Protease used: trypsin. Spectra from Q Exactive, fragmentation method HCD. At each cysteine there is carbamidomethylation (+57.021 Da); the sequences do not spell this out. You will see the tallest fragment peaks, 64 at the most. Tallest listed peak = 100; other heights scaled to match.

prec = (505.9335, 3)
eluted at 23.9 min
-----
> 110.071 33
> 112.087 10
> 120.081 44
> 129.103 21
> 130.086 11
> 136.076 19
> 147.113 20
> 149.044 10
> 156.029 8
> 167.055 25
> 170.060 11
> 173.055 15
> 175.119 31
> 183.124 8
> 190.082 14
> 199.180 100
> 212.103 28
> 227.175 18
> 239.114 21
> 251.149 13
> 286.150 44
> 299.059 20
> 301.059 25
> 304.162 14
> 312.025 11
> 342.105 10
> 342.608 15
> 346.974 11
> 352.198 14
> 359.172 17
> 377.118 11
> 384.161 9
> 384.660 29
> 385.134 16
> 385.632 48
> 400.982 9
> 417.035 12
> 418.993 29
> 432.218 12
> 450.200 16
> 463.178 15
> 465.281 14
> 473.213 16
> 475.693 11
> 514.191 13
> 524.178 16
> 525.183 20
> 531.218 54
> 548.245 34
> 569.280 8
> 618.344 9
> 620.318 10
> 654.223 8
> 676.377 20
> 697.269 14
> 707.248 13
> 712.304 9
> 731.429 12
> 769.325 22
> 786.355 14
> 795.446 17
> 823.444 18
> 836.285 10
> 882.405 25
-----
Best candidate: LHSVNSM[Oxidation]LQETLK
P(correct): 90%
PTMs: oxidation on M7
Formula: C64H110N18O22S
Monoisotopic mass: 1514.7763 Da
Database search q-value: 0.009
Precursor neutral mass: 1514.779 Da
Residues the ladder does not order: L1-H2, S3-M7, Q9-L12
Fragment matches:
ion	m/z
immonium H	110.071
y1-H2O	129.103
y1-NH3	130.086
y1	147.113
b2	251.149
b10-H2O²⁺	569.280
y5	618.344
b6-H2O	620.318
y6	731.429